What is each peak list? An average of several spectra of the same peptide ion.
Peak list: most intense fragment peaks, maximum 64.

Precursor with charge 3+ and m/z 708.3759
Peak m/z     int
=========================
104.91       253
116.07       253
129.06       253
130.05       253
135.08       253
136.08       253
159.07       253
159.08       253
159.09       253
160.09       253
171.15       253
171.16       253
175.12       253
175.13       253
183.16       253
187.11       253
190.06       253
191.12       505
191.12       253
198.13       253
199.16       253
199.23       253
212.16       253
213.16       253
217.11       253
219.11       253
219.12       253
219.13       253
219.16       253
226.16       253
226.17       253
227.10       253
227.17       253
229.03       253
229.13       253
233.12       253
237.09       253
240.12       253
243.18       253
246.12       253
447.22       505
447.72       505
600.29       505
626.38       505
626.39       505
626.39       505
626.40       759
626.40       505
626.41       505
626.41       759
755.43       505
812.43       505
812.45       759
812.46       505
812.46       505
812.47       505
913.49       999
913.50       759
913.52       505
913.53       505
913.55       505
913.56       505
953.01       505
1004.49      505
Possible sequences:
* FAPPKSPGVDDVTGEPLIQR, probable, 90%
Molecular formula: C95H151N25O30; Calculated monoisotopic mass: 2122.1059 Da; Matched intensity: 16%; Bond coverage: 6 of 19
Annotation: 626.40 -> y5, 191.12 -> a2, 755.43 -> y6, 812.46 -> y7, 913.52 -> y8, 953.01 -> y18 2+, 175.12 -> y1, 219.11 -> b2

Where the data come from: Organism(s): Zea mays. The experiment used CID for fragmentation.